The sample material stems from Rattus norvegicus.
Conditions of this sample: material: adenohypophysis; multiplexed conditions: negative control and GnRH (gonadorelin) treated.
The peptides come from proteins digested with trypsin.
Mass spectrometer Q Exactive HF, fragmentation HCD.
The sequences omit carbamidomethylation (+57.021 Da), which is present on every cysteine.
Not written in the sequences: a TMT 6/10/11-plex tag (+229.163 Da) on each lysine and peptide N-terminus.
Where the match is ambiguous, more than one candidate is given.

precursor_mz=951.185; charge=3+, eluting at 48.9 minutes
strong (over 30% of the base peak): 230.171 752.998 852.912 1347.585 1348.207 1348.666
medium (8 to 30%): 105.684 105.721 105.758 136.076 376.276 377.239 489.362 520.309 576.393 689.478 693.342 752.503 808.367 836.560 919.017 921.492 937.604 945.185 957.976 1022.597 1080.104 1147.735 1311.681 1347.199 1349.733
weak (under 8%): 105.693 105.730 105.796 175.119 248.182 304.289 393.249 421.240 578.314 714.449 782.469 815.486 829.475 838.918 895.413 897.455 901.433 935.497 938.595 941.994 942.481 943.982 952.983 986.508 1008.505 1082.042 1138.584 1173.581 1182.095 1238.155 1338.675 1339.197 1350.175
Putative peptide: FSNDDSSSYDKPITFLSLK (secure, 99%)
Modifications: only the fixed ones | Molecular formula: C121[13C]12H206N25[15N]3O40 | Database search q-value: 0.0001
Ion assignments:
  376.276 y1
  489.362 y2
  576.393 y3
  689.478 y4
  937.604 y6
  1147.735 y8
  752.998 y9^2
  1022.597 y14^2
  1080.104 y15^2
  1238.155 y18^2
  377.239 b1
  578.314 b3
  693.342 b4
  808.367 b5
  895.413 b6
  852.912 b11^2
  901.433 b12^2
  957.976 b13^2
  1008.505 b14^2
  1082.042 b15^2
  1138.584 b16^2
  1182.095 b17^2
  1173.581 b17-NH3^2
  945.185 parent-H2O^3
  136.076 immonium Y
  230.171 whole tag